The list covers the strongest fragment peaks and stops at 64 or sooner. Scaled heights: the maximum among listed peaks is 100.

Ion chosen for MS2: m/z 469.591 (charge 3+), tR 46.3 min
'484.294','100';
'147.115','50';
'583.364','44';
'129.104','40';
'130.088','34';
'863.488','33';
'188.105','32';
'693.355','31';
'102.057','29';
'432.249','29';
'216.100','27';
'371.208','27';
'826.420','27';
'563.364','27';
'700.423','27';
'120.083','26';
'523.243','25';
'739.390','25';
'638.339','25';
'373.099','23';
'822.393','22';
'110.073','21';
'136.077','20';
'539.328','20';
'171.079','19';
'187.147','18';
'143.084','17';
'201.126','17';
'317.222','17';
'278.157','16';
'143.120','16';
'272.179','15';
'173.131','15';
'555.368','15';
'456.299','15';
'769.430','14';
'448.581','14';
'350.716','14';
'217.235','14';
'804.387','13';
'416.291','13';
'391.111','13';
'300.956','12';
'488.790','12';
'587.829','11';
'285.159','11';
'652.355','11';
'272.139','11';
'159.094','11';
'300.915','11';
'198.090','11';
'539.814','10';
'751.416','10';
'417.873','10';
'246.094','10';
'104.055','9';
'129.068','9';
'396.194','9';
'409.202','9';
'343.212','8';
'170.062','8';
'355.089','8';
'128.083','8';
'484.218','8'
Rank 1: NTNTLYHFVGIK
Assignment confidence: near certain, 99%
Modified residues: none | Intensity explained: 35% | Bond coverage: 8 of 11 | Source protein: UDP-N-acetylmuramate--L-alanine ligase (murC, A0AAW8RB66) | Measured neutral mass: 1405.751 Da | Stretches of unproven order: N1-T2, N3-T4, G10-I11
Annotated peaks:
'484.294','100' "n/a";
'147.115','50' "y1";
'583.364','44' "n/a";
'129.104','40' "y1-H2O";
'130.088','34' "y1-NH3";
'863.488','33' "y7";
'188.105','32' "a2";
'693.355','31' "n/a";
'102.057','29' "n/a";
'432.249','29' "y7++";
'216.100','27' "b2";
'371.208','27' "n/a";
'826.420','27' "n/a";
'563.364','27' "y5";
'700.423','27' "y6";
'120.083','26' "imm. F";
'523.243','25' "n/a";
'739.390','25' "n/a";
'638.339','25' "n/a";
'373.099','23' "n/a";
'822.393','22' "n/a";
'110.073','21' "imm. H";
'136.077','20' "imm. Y";
'539.328','20' "n/a";
'171.079','19' "n/a";
'187.147','18' "n/a";
'143.084','17' "n/a";
'201.126','17' "n/a";
'317.222','17' "y3";
'278.157','16' "n/a";
'143.120','16' "n/a";
'272.179','15' "n/a";
'173.131','15' "n/a";
'555.368','15' "n/a";
'456.299','15' "n/a";
'769.430','14' "n/a";
'448.581','14' "n/a";
'350.716','14' "y6++";
'217.235','14' "n/a";
'804.387','13' "n/a";
'416.291','13' "y4";
'391.111','13' "n/a";
'300.956','12' "n/a";
'488.790','12' "y8++";
'587.829','11' "y10-NH3++";
'285.159','11' "n/a";
'652.355','11' "n/a";
'272.139','11' "n/a";
'159.094','11' "n/a";
'300.915','11' "n/a";
'198.090','11' "b2-H2O";
'539.814','10' "n/a";
'751.416','10' "n/a";
'417.873','10' "n/a";
'246.094','10' "n/a";
'104.055','9' "n/a";
'129.068','9' "n/a";
'396.194','9' "n/a";
'409.202','9' "n/a";
'343.212','8' "n/a";
'170.062','8' "n/a";
'355.089','8' "n/a";
'128.083','8' "n/a";
'484.218','8' "n/a"

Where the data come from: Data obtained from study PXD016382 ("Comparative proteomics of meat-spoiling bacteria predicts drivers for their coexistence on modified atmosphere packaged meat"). Conditions of this sample: material: bacterial cells; medium: meat simulation medium; time: exponential growth phase. The protease used was trypsin. MS2 spectra: HCD, acquired on Q Exactive HF-X.